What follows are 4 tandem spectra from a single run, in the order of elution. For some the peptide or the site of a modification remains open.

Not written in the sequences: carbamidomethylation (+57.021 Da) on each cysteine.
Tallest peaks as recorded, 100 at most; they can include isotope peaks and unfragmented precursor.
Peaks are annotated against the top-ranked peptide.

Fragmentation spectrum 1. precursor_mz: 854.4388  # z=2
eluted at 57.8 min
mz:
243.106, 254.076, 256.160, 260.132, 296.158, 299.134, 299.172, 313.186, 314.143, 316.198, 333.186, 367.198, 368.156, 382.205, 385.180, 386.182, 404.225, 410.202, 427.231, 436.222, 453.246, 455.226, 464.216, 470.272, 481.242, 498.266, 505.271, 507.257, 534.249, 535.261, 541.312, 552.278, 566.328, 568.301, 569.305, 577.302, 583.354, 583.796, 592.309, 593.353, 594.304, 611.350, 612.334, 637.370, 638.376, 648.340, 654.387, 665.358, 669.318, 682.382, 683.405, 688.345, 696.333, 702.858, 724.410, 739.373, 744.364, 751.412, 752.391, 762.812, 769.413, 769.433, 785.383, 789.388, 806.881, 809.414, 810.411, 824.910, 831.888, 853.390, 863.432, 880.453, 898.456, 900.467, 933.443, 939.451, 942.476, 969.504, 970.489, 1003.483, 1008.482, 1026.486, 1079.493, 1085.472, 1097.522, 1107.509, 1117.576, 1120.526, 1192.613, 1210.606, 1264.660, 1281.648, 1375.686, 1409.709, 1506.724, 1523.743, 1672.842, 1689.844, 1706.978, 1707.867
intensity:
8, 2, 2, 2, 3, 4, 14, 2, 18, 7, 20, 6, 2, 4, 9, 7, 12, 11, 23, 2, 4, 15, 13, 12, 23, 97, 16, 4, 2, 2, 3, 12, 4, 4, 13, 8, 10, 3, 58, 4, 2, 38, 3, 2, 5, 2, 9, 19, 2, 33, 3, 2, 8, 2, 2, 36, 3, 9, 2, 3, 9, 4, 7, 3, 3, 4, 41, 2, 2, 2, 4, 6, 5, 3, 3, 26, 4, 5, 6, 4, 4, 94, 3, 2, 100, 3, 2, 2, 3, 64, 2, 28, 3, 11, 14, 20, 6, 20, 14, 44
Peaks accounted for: y11 1097.52, b5 498.27, y10 1026.49, y12 1210.61, y6 592.31, prec 1707.87, y8 810.41, b6 611.35, y7 739.37, b7 682.38, y13 1281.65, y9 939.45, b4 427.23, b5-NH3 481.24, y15 1523.74, y3 333.19, b7-NH3 665.36, y5 505.27, y15-NH3 1506.72, b3 299.17, y4 404.23, a5 470.27, b4-NH3 410.20, y14 1409.71, a6 583.35, b8-H2O 751.41, b8 769.41, internal NQ 243.11, b9-H2O 880.45, b9 898.46, b10 969.50, y10-H2O 1008.48, b14 1375.69, b8-NH3 752.39, internal QAL 313.19
Top hit: AINQALASEAFSTAGTR
How sure: 99%
Bonds covered: 13 of 16 | Protein match: Quinol:cytochrome c oxidoreductase iron-sulfur protein (SAMN05444388_101280, A0A1M5G6W1) | Protein positions: 363-379

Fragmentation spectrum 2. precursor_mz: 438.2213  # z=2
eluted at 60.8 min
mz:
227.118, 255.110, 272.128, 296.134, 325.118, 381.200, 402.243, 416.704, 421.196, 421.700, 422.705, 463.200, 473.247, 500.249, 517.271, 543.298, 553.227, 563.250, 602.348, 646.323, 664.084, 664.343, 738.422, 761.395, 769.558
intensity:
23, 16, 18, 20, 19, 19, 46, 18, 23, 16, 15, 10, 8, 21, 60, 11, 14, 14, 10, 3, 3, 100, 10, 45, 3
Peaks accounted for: y5 664.34, y4 517.27, y3 402.24, y6 761.40, y4-NH3 500.25, y6++ 381.20, y5-H2O 646.32
Top hit: NPFDLNR
How sure: 99%
Bonds covered: 4 of 6

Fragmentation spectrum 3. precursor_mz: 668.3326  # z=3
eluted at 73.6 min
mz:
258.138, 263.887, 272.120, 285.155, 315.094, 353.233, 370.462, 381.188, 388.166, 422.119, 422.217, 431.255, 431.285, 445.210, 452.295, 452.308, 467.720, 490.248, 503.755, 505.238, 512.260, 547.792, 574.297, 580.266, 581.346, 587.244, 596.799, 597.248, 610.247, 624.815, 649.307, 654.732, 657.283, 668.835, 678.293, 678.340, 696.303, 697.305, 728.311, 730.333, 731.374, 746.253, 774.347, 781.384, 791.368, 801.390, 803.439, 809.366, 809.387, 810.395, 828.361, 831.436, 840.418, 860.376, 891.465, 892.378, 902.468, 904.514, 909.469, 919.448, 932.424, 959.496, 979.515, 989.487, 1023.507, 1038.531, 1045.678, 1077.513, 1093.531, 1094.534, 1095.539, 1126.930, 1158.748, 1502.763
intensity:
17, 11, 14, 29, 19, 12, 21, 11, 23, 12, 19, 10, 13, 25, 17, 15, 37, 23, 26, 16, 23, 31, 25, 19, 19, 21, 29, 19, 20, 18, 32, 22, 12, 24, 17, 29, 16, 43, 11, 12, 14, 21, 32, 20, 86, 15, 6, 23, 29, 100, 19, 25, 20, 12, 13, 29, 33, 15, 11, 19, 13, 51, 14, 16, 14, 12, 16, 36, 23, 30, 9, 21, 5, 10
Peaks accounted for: y7 810.40, b7-H2O 791.37, b6 13C 697.31, y10-NH3 1077.51, y10 1094.53, b11++ 596.80, internal VAN 285.16, b7 809.39, y9-NH3++ 503.76, b10 1093.53, b9++ 490.25, y9++ 512.26, a7 781.38, b6-H2O 678.29, b6 696.30, y9 1023.51, y8-H2O 891.47, y8 909.47, y10 13C 1095.54
Top hit: DHDQISIVANVGNFSMVR picked at isotope +1
How sure: 90%
Bonds covered: 6 of 17

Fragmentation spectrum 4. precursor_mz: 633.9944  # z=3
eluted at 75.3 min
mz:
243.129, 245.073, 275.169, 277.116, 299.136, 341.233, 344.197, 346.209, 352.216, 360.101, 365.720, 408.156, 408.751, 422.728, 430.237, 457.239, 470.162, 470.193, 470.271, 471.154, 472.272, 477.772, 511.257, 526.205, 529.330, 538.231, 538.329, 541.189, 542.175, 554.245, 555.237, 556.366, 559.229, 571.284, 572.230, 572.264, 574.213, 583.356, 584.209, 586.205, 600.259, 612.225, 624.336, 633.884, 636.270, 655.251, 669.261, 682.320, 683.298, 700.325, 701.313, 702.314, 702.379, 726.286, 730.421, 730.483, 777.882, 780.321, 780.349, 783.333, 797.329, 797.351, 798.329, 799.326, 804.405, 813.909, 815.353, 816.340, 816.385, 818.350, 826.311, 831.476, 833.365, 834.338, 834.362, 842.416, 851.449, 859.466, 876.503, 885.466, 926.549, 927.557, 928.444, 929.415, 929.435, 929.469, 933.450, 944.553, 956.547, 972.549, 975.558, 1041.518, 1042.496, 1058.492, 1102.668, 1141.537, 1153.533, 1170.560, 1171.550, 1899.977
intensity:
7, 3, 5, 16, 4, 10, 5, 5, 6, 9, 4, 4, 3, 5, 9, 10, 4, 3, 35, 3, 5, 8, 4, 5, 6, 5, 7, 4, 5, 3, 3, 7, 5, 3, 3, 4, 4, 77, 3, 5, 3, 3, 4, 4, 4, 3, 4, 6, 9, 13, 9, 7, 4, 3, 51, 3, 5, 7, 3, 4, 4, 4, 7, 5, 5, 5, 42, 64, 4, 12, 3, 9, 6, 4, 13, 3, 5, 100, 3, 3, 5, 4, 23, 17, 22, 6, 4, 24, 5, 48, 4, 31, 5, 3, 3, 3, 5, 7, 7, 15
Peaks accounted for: b7 859.47, b5 583.36, b6 730.42, b8 972.55, y8 815.35, b4 470.27, y10 1041.52, a8 944.55, y9 928.44, internal FE 277.12, prec 1899.98, y7 700.33, b3 341.23, y5-H2O 457.24, b7++ 430.24, y7-NH3 683.30, a7 831.48, b8-H2O++ 477.77, y8-NH3 798.33, y11 1170.56, y7-H2O 682.32, y11-NH3 1153.53, y8-NH3 13C 799.33, y4 346.21, b13++ 777.88, b14-H2O++ 804.41, y3 275.17, b6++ 365.72, y8-H2O 797.35, y6-NH3 572.26, y6-H2O 571.28
Top hit: RALELFELIDE[Dehydrated]NEAAGK
How sure: 60%
Could also be: RALELFELIDENE[Dehydrated]AAGK (confidence 30%)
Protein match: Ferritin (SAMN05444388_109126, A0A1M5S586) | Protein positions: 145-161

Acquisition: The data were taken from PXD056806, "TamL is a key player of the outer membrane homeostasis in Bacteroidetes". Biological source: Flavobacterium johnsoniae. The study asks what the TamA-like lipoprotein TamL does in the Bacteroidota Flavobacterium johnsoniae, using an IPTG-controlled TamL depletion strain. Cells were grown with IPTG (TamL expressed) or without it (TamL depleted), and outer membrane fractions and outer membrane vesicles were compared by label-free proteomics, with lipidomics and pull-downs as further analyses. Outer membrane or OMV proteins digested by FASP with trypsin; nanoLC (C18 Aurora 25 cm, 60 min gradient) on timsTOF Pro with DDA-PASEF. Conditions of this sample: medium: CYE medium. Protein digestion was performed with trypsin. The data come from timsTOF Pro.